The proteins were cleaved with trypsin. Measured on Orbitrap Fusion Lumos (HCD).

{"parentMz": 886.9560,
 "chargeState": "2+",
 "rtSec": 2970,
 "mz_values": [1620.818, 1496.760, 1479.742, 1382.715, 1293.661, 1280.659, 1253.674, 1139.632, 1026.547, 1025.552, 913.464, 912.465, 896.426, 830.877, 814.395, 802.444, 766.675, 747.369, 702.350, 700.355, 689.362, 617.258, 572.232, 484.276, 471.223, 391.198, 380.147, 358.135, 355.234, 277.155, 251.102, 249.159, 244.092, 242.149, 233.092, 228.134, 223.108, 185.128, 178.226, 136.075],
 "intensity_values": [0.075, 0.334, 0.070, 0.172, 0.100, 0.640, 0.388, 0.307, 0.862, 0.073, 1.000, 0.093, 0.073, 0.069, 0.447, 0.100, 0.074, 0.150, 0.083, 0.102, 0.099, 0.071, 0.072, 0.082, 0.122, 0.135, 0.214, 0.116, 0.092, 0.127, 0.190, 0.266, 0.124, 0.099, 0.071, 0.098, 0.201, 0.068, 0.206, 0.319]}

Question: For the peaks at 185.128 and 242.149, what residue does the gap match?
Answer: Here the gap is 57.021, a match for glycine (G) with its residue mass of 57.021.

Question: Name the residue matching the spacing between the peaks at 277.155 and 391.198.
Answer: Delta = 114.043; match: asparagine (N) (residue mass 114.043).

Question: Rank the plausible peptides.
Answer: YINENLIVNTDELGR(+10.01)
ID confidence: 99%

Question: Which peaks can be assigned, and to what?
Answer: y(1) 185.128, y(2) 242.149, y(3) 355.234, y(4) 484.276, y(6) 700.355, y(7) 814.395, y(8) 913.464, y(9) 1026.547, y(10) 1139.632, y(11) 1253.674, y(12) 1382.715, y(13) 1496.760, b(2) 277.155, b(3) 391.198, b(6) 747.369, y(13)-NH3 1479.742, b(5)-NH3 617.258, a(2) 249.159, internal-IN 228.134, internal-NE 244.092, internal-NEN 358.135, internal-INEN 471.223, imm(Y) 136.075

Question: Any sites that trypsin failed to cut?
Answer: Missed cleavages: none.

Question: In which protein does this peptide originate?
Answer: T-complex protein 1 subunit alpha (TCP1, P17987), residues 131 to 145.

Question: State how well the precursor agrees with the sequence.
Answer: Calculated m/z: 886.9563; error: -0.3 ppm.

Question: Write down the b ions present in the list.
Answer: b2, b3 and b6.